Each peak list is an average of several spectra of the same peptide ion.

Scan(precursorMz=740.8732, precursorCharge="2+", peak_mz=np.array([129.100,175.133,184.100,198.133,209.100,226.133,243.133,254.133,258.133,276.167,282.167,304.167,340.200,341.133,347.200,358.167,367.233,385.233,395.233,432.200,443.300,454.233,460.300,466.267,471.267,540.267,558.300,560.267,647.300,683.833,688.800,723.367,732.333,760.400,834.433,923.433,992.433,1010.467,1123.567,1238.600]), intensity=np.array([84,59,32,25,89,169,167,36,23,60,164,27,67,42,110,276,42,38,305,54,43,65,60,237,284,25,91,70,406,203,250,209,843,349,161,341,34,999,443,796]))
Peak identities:
304.167 y2
560.267 y4
647.300 y5
760.400 y6
923.433 y7
1010.467 y8
1123.567 y9
1238.600 y10
683.833 y11(2+)
358.167 b3
471.267 b4
558.300 b5
834.433 b7
341.133 b3-17
454.233 b4-17
540.267 b5-18
732.333 precursor-17(2+)
Likeliest peptide: NKDISYLSQQER
Estimated probability: 0.99
Mods: none
Formula: C62H101N19O23
Matched intensity: 70%
Bonds covered: 9 of 11
Organism: Rattus norvegicus
Residues whose order the peaks leave open: E11-R12

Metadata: This sample is of Rattus norvegicus origin. Peptide fragmentation: CID.